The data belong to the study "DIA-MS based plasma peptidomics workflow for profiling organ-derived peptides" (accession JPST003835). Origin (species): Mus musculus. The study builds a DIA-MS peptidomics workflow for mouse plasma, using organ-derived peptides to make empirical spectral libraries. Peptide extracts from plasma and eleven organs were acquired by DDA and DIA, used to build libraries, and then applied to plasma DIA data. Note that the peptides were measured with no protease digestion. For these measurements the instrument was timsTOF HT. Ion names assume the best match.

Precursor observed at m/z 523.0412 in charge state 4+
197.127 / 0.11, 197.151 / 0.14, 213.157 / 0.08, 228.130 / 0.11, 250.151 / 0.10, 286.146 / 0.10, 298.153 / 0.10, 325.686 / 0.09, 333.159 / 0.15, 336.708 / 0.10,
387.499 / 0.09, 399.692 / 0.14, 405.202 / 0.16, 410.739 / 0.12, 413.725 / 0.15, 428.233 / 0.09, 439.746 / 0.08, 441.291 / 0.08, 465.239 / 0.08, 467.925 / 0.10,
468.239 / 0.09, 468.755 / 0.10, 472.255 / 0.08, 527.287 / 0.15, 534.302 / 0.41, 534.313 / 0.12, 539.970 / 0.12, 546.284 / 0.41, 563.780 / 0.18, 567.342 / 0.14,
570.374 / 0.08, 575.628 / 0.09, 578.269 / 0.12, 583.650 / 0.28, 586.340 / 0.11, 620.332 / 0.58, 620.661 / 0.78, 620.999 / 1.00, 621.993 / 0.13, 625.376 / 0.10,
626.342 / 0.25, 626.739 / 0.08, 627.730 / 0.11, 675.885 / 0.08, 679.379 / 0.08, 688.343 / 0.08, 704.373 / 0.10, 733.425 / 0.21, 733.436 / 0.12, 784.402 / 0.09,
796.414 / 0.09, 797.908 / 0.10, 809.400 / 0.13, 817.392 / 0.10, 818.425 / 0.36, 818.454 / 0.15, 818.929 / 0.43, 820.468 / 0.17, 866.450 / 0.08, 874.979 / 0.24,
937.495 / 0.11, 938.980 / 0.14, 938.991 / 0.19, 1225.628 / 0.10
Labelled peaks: 534.302: y(4) | 733.436: y(6) | 820.468: y(7) | 410.739: y(7)++ | 818.425: y(15)++ | 874.979: y(16)++ | 583.650: y(16)+++ | 938.991: y(17)++ | 626.342: y(17)+++ | 213.157: b(2) | 866.450: y(16)-NH3++ | 472.255: int. RESV | 818.929: y(15)++ isotope
ID: LVQLAGTRESVDSAKPRVY
Posterior probability: 90%
Mods: none | Molecular formula: C91H153N27O29 | Precursor error: +1.4 ppm | Intensity explained: 26% | Bond coverage: 6 of 18 | Protein: Vasopressin-neurophysin 2-copeptin (Avp, P35455) | Species: Mus musculus | Order taken from the database: L1-V2, A5-D12, A14-K15, P16-Y19